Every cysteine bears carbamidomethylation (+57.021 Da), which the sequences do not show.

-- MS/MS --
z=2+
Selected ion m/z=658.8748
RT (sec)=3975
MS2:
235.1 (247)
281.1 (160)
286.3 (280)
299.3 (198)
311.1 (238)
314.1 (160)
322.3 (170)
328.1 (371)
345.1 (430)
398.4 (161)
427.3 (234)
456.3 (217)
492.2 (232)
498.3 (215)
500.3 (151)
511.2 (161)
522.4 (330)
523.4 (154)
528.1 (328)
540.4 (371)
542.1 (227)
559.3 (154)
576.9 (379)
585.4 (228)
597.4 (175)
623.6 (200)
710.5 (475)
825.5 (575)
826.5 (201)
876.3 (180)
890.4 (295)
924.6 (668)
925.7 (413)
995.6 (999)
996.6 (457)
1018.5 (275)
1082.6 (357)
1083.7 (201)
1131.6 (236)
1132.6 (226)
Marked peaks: 235.1 y(2); 281.1 b(3)-H2O; 299.3 b(3) or b(6)²⁺; 322.3 y(3); 427.3 b(4); 492.2 y(5); 498.3 b(10)²⁺; 522.4 b(5)-H2O; 540.4 b(5); 585.4 b(12)²⁺; 597.4 b(6); 710.5 b(7); 825.5 b(8); 826.5 b(8) M+1; 890.4 y(9); 924.6 b(9); 925.7 b(9) M+1; 995.6 b(10); 996.6 b(10) M+1; 1018.5 y(10); 1082.6 b(11); 1083.7 b(11) M+1; 1131.6 y(11)
Candidate: GKIKIGLDVASSE, high, 99%
Theoretical neutral mass: 1315.7347 Da; Precursor mass error: +0.2 ppm; Intensity explained: 66%; Protein match: Enolase 1-1 (eno101, P40370); Protein positions: 239-251; Species: Schizosaccharomyces pombe; Precursor neutral mass: 1315.735 Da

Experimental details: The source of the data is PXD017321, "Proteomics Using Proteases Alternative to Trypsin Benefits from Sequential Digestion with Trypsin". The biological material was derived from Schizosaccharomyces pombe OY26. Recorded for this sample: strain: oy26; material: whole cell lysate; extract: in-gel digest with GluC. The protease here was Glu-C. Recorded with CID fragmentation (instrument: LTQ Orbitrap Elite). Fragment m/z values are accurate only to about 0.5.